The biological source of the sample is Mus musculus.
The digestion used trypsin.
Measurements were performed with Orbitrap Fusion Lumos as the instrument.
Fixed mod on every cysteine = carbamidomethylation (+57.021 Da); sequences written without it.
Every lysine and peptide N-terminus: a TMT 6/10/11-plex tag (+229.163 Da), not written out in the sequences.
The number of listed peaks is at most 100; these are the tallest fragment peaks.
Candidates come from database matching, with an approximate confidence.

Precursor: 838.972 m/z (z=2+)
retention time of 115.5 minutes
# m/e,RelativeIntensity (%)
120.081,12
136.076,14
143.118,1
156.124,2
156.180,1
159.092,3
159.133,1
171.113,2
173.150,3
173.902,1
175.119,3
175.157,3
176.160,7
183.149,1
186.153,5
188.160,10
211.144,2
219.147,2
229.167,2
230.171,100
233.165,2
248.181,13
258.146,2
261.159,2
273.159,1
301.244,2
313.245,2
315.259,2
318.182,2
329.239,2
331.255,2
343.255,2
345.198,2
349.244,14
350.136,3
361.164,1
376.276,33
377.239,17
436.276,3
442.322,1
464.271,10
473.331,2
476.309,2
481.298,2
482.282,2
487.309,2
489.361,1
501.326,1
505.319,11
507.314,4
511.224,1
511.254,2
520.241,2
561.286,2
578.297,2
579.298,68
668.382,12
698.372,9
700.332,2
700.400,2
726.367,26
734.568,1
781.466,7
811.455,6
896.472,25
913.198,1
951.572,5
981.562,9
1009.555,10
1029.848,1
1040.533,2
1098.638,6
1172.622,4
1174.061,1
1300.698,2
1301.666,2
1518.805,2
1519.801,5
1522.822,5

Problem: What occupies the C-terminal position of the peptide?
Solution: K, lysine.

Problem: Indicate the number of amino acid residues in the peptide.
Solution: The peptide is 10 residues long.

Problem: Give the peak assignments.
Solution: 120.081 (imm(F)) | 136.076 (imm(Y)) | 143.118 (LG-CO internal) | 171.113 (LG internal) | 230.171 (tag ion) | 233.165 (FL-CO internal) | 261.159 (FL internal) | 318.182 (FLG internal) | 349.244 (a(1)) | 350.136 (SDF internal) | 376.276 (y(1)) | 377.239 (b(1)) | 436.276 (a(2)) | 464.271 (b(2)) | 487.309 (y(2)-H2O) | 505.319 (y(2)) | 561.286 (b(3)-H2O) | 579.298 (b(3)) | 668.382 (y(3)) | 698.372 (a(4)) | 726.367 (b(4)) | 781.466 (y(4)) | 896.472 (b(6)) | 951.572 (y(6)) | 981.562 (a(7)) | 1009.555 (b(7)) | 1098.638 (y(7)) | 1172.622 (b(8)) | 1300.698 (y(9)) | 1301.666 (b(9))

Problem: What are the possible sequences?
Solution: {"FSDFLGLYEK": "99%"}

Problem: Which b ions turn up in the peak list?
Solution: b1, b2, b3, b4, b6, b7, b8 and b9.

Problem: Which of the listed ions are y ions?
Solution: y1, y2, y3, y4, y6, y7 and y9.